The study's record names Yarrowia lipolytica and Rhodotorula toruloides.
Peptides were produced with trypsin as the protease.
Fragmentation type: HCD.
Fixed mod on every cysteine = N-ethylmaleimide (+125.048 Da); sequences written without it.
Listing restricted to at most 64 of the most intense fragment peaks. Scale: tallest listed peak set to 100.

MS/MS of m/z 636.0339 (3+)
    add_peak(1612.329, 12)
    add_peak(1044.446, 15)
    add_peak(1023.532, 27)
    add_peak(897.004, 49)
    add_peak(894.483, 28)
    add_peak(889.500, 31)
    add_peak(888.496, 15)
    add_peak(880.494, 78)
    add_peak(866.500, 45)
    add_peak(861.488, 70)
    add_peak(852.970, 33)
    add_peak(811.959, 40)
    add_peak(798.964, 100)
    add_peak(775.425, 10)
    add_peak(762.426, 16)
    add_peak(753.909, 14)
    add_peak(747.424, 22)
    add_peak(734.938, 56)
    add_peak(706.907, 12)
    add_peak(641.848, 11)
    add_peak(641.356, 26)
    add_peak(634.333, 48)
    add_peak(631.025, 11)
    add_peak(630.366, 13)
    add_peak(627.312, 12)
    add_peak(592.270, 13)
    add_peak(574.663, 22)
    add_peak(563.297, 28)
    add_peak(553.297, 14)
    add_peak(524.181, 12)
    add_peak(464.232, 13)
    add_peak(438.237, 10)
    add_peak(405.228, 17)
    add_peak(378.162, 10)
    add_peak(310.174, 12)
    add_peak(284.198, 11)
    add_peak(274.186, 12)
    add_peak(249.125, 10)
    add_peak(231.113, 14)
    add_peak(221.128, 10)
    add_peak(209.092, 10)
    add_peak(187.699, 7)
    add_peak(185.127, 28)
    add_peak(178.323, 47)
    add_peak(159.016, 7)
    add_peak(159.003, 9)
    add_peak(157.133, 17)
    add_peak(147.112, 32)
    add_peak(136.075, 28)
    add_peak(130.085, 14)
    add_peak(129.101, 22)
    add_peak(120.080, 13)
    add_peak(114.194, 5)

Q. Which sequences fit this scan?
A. LAVVIERLARFAEQYK (99%)

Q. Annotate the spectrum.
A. 798.964 (b14++) | 880.494 (b15++) | 861.488 (y14++) | 734.938 (b13++) | 897.004 (y15++) | 811.959 (y13++) | 852.970 (y14-NH3++) | 147.112 (y1) | 563.297 (y9++) | 136.075 (imm(Y)) | 185.127 (b2) | 641.356 (y10++) | 574.663 (y14+++) | 129.101 (y1-H2O) | 157.133 (a2) | 762.426 (y12++) | 888.496 (y15-NH3++) | 753.909 (y12-NH3++) | 130.085 (y1-NH3) | 120.080 (imm(F)) | 630.366 (p-NH3+++) | 310.174 (y2) | 284.198 (b3) | 438.237 (y3)
Likely interfering peptide: FTEFLAVMTGR, 2+, precursor 636.33. Ions: 249.125 (b2) | 464.232 (y4) | 634.333 (y6) | 894.483 (y8) | 1023.532 (y9)